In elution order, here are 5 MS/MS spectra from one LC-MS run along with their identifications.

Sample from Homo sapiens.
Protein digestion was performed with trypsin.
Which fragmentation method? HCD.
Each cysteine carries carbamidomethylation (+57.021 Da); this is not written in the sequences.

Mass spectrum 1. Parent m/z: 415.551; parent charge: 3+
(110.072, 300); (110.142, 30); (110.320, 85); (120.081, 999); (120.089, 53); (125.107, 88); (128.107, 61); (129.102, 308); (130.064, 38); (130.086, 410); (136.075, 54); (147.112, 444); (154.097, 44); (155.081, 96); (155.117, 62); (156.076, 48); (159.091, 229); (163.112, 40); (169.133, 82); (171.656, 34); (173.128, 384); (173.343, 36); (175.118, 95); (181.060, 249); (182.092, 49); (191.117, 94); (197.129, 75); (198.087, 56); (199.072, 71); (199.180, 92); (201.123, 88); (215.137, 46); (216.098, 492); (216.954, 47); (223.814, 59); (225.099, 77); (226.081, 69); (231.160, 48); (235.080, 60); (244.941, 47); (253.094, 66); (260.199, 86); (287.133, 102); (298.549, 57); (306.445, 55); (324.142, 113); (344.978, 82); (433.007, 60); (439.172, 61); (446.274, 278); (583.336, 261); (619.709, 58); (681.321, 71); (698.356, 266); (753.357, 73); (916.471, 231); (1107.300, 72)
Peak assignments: H immonium = 110.072; F immonium = 120.081; y1-H2O = 129.102; y1-NH3 = 130.086; y1 = 147.112; W immonium = 159.091; a2 = 173.128; SQ-H2O internal = 198.087; b2 = 201.123; SQ internal = 216.098; N[+0.9840]H-CO internal = 225.099; N[+0.9840]H internal = 253.094; y2 = 260.199; SQA internal = 287.133; HW internal = 324.142; N[+0.9840]HW internal = 439.172; y3 = 446.274; y4 = 583.336; y5 = 698.356; y7 = 916.471
Putative peptide: LSQAFN[+0.9840]HWLK (confident, 99%)

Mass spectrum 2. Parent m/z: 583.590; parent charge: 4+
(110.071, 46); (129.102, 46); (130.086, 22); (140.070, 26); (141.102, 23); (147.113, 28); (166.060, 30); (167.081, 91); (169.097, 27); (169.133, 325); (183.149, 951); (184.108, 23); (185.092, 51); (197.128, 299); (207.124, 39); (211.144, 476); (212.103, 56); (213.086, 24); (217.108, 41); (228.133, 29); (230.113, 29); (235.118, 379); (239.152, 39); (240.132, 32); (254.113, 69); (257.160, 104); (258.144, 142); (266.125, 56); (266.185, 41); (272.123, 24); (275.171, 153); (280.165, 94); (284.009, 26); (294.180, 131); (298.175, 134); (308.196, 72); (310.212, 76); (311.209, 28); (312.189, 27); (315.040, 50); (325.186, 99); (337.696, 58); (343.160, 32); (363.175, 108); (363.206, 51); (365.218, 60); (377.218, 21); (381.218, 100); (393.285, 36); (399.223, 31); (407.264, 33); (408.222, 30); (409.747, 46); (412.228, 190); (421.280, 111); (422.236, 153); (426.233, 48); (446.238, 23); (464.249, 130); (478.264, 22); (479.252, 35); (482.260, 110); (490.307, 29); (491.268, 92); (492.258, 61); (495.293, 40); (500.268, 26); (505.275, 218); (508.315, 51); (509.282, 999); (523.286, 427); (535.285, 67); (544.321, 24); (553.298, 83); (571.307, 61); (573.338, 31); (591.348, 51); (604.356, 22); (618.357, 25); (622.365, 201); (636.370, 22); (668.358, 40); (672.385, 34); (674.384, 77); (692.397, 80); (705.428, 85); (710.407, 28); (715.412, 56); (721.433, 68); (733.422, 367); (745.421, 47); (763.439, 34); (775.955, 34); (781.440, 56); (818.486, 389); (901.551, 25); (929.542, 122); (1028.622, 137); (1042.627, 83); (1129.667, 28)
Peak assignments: H immonium = 110.071; y1-H2O = 129.102; y1-NH3 = 130.086; AP-CO internal = 141.102; y1 = 147.113; AP internal = 169.097; PV-CO internal = 169.133; a2 = 183.149; PV internal = 197.128; PH-CO internal = 207.124; b2 = 211.144; QT-H2O internal = 212.103; VQ internal = 228.133; QT internal = 230.113; PH internal = 235.118; y2-H2O = 257.160; y2-NH3 = 258.144; HQ internal = 266.125; y2 = 275.171; PIS-H2O internal = 280.165; PPV internal = 294.180; PIS internal = 298.175; b3 = 308.196; LPV internal = 310.212; TPL internal = 312.189; PVQ internal = 325.186; PHQ internal = 363.175; APPV internal = 365.218; a4 = 393.285; PIST internal = 399.223; PLPV internal = 407.264; y7 2+ = 409.747; y3 = 412.228; b4 = 421.280; PPVQ internal = 422.236; PVQT internal = 426.233; y4-H2O = 491.268; y4-NH3 = 492.258; PISTT internal = 500.268; b5 = 508.315; y4 = 509.282; PPVQT internal = 523.286; PVIPH internal = 544.321; PISTTA internal = 571.307; b6-H2O = 591.348; y5 = 622.365; PVQTPL internal = 636.370; PVIPHQ internal = 672.385; b7-H2O = 692.397; b7 = 710.407; y6 = 721.433; b8-H2O = 763.439; y14 2+ = 775.955; b8 = 781.440; y7 = 818.486; y9 = 1028.622; y10 = 1129.667
Putative peptide: PIPISTTAPPVQTPLPVIPHQK (confident, 99%)

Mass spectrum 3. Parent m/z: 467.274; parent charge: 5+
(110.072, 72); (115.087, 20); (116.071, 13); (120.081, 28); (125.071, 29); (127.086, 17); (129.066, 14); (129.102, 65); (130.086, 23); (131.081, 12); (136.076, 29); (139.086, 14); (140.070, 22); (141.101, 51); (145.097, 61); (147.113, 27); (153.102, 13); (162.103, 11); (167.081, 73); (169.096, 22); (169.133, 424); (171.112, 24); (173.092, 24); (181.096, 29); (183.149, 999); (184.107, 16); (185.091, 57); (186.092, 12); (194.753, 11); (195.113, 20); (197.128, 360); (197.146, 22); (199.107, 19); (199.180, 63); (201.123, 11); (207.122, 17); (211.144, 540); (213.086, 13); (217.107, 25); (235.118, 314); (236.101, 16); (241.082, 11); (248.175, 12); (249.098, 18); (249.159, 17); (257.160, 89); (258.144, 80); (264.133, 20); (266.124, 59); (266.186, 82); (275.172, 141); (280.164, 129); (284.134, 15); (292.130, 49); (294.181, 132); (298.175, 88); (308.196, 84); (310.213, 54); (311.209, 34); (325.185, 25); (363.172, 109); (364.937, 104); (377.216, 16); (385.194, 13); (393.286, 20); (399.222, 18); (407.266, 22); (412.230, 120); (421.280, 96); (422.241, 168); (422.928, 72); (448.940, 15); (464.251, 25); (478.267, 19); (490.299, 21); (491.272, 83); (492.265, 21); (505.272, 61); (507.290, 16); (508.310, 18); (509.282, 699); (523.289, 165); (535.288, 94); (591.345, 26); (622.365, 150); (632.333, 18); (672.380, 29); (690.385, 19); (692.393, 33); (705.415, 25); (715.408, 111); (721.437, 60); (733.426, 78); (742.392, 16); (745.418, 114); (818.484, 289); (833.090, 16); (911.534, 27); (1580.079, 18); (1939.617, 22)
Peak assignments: H immonium = 110.072; y1-H2O = 129.102; y1-NH3 = 130.086; AP-CO internal = 141.101; TA-CO internal = 145.097; y1 = 147.113; AP internal = 169.096; PV-CO internal = 169.133; TP-CO internal = 171.112; TA internal = 173.092; TP-H2O internal = 181.096; a2 = 183.149; PP internal = 195.113; PV internal = 197.128; TP internal = 199.107; IS internal = 201.123; PH-CO internal = 207.122; b2 = 211.144; PH internal = 235.118; y2-H2O = 257.160; y2-NH3 = 258.144; HQ internal = 266.124; y2 = 275.172; PIS-H2O internal = 280.164; PPV internal = 294.181; PIS internal = 298.175; b3 = 308.196; LPV internal = 310.213; PVQ internal = 325.185; a4 = 393.286; PIST internal = 399.222; PLPV internal = 407.266; y3 = 412.230; b4 = 421.280; PPVQ internal = 422.241; b5-H2O = 490.299; y4-H2O = 491.272; b5 = 508.310; y4 = 509.282; PPVQT internal = 523.289; b6-H2O = 591.345; y5 = 622.365; PVIPHQ internal = 672.380; b7-H2O = 692.393; y6 = 721.437; y7 = 818.484
Putative peptide: PIPISTTAPPVQTPLPVIPHQK at M+1 (fairly confident, 90%)

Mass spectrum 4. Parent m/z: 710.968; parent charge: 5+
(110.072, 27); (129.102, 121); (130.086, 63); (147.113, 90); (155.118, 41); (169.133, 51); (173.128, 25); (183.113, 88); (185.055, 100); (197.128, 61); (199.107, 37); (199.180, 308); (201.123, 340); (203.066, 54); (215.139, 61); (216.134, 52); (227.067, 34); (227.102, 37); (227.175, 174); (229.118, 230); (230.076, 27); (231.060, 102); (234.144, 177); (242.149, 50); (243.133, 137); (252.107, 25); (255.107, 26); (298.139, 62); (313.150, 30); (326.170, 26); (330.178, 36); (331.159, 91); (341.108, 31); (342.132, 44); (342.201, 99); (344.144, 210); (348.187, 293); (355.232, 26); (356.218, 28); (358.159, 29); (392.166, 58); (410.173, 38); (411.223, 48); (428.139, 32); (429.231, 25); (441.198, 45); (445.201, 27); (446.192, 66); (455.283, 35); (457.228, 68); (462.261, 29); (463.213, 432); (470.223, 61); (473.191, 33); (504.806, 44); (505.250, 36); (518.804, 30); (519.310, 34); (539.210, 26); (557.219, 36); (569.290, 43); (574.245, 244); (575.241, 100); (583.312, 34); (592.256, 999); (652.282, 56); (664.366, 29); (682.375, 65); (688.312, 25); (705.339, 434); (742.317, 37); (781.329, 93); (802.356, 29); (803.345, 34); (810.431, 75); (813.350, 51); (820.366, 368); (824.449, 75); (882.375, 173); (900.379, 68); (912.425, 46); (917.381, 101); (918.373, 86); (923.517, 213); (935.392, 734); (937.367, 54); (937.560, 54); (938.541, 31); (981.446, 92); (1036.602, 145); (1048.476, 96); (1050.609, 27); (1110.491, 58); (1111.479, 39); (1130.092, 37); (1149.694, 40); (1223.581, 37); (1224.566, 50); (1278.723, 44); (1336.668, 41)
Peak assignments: H immonium = 110.072; y1-H2O = 129.102; y1-NH3 = 130.086; y1 = 147.113; a2 = 169.133; VT-CO internal = 173.128; VT-H2O internal = 183.113; b2 = 197.128; PE-CO internal = 199.107; II-CO internal = 199.180; VT internal = 201.123; DD-CO internal = 203.066; IE-CO internal = 215.139; y2-H2O = 216.134; PE internal = 227.102; II internal = 227.175; EV internal = 229.118; DN internal = 230.076; DD internal = 231.060; y2 = 234.144; LQ internal = 242.149; IE internal = 243.133; HN internal = 252.107; b3 = 326.170; y3-H2O = 330.178; y3-NH3 = 331.159; PED internal = 342.132; IEV internal = 342.201; IDD internal = 344.144; y3 = 348.187; LQI internal = 355.232; IIE internal = 356.218; DIE internal = 358.159; b4 = 441.198; y4-H2O = 445.201; IIEV internal = 455.283; LIDD internal = 457.228; b8 2+ = 462.261; y4 = 463.213; PEDK internal = 470.223; b9 2+ = 518.804; b9 2+ 13C = 519.310; b5 = 569.290; y5-H2O = 574.245; y5 = 592.256; b6-H2O = 664.366; b6 = 682.375; y6-NH3 = 688.312; y6 = 705.339; y7-H2O = 802.356; y7-NH3 = 803.345; b7 = 810.431; y7 = 820.366; y8-H2O = 917.381; y8-NH3 = 918.373; b8 = 923.517; y8 = 935.392; b9 = 1036.602; y9 = 1048.476; b20-H2O 2+ = 1130.092; b10 = 1149.694; b11 = 1278.723
Putative peptide: VPEDKLQIIIEVTEM[+15.9949]LHNASLLIDDIEDNSK (confident, 99%)

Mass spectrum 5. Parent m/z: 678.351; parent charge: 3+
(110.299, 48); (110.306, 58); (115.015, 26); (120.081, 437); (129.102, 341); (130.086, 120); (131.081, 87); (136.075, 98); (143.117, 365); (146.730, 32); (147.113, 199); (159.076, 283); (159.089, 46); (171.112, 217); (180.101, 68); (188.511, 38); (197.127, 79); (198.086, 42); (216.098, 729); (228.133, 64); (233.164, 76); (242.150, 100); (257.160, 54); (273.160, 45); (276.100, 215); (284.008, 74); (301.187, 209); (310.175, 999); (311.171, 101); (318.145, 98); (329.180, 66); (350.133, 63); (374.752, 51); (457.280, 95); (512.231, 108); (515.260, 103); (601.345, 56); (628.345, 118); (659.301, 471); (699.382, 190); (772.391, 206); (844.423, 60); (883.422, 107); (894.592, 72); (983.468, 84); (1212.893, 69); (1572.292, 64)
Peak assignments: F immonium = 120.081; y1-H2O = 129.102; y1-NH3 = 130.086; a2 = 131.081; Y immonium = 136.075; GL-CO internal = 143.117; y1 = 147.113; b2 = 159.076; GL internal = 171.112; b3-H2O = 198.086; b3 = 216.098; GGL internal = 228.133; QL internal = 242.150; M[+15.9949]Q internal = 276.100; a4 = 301.187; y2 = 310.175; b4-H2O = 311.171; GLM[+15.9949] internal = 318.145; b4 = 329.180; FSD internal = 350.133; y4 = 512.231; b6-H2O = 515.260; b7-H2O = 628.345; y5 = 659.301; b8-H2O = 699.382; y6 = 772.391; y15-NH3 2+ = 844.423; y7-NH3 = 883.422
Putative peptide: TGGLFGLAVGLM[+15.9949]QLFSDYK (fairly confident, 90%)